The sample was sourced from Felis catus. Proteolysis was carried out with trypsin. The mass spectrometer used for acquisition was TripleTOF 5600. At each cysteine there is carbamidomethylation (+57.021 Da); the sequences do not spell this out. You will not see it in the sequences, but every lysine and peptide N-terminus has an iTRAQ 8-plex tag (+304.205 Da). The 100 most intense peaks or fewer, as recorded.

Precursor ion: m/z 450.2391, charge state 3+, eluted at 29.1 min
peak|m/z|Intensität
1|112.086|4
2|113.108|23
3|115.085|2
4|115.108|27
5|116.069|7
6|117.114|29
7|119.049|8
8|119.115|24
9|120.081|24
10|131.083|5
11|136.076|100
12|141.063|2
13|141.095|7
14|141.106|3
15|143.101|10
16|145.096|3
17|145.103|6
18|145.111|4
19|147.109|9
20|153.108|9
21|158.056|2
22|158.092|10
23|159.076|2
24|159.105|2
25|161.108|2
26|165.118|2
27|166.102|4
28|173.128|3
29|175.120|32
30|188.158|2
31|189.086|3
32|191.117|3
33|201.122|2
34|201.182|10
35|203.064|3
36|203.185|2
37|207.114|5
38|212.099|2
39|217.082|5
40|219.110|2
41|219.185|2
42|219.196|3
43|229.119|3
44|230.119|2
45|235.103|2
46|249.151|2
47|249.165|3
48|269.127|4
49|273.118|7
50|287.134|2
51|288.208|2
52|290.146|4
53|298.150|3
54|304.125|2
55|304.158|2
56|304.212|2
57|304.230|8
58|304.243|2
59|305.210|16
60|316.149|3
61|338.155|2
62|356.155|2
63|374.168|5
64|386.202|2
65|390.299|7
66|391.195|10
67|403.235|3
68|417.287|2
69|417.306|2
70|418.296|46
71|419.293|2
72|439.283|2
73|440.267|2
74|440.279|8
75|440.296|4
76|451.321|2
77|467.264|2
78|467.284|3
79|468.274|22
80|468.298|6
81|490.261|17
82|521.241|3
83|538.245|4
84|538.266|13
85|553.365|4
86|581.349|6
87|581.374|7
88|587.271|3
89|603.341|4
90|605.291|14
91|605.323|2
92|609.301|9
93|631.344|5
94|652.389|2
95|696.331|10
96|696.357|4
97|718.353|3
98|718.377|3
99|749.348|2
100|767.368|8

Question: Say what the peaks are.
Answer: 175.120 y1 +R, 290.146 y2 +D, 403.235 y3 +L, 490.261 y4 +S, 605.291 y5 +D, 718.377 y6 +L, 468.274 b1 +Y, 631.344 b2 +Y, 158.092 y1-NH3, 273.118 y2-NH3, 386.202 y3-NH3, 587.271 y5-H2O, 440.279 a1, 603.341 a2, 112.086 imm(R-NH3), 136.076 imm(Y), 113.108 tag reporter, 115.108 tag reporter, 117.114 tag reporter, 119.115 tag reporter

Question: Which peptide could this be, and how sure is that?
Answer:
1. YYLDSLDR (99%)